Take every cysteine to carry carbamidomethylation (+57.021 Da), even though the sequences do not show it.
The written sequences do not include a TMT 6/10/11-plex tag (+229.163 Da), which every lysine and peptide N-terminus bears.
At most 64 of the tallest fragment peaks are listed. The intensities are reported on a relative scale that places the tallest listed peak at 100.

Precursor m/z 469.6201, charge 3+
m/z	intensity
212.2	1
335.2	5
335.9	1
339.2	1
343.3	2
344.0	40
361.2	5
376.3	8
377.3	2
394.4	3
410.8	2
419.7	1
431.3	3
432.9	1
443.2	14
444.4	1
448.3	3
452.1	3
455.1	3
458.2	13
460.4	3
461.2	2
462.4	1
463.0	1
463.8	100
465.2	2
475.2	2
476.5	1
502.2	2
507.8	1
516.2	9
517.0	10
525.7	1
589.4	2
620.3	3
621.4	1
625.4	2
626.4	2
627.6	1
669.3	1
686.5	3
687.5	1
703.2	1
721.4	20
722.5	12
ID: NLYTPNVK
ID confidence: 0.98
Alternative assignments: n/a
Modifications: only the fixed ones; Elemental formula: C59[13C]8H109N13[15N]2O17; Calculated mass: 1405.8335 Da; Cleavages seen: 4 of 7; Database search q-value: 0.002; Precursor neutral mass: 1405.838 Da; Order taken from the database: N1-Y3, P5-N6
Peak annotations:
344.0	y4²⁺
361.2	b4²⁺
376.3	y1
377.3	y1 13C
394.4	y5²⁺
463.8	precursor-H2O³⁺
475.2	y2
516.2	b7²⁺
620.3	b3
621.4	b3 13C
686.5	y4
687.5	y4 13C
721.4	b4
722.5	b4 13C

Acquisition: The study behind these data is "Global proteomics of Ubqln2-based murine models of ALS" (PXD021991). Species in the dataset: Homo sapiens and Mus musculus. Sample details: material: hippocampus; tmt channels: Ubqln2 knockout and wild type littermates mixed; method: TMT10-plex SPS-MS3, Orbitrap Fusion; fraction: 2. The proteins underwent trypsin digestion. Fragment ions were generated by CID. Fragments were measured at unit resolution, so match them within 0.5 m/z.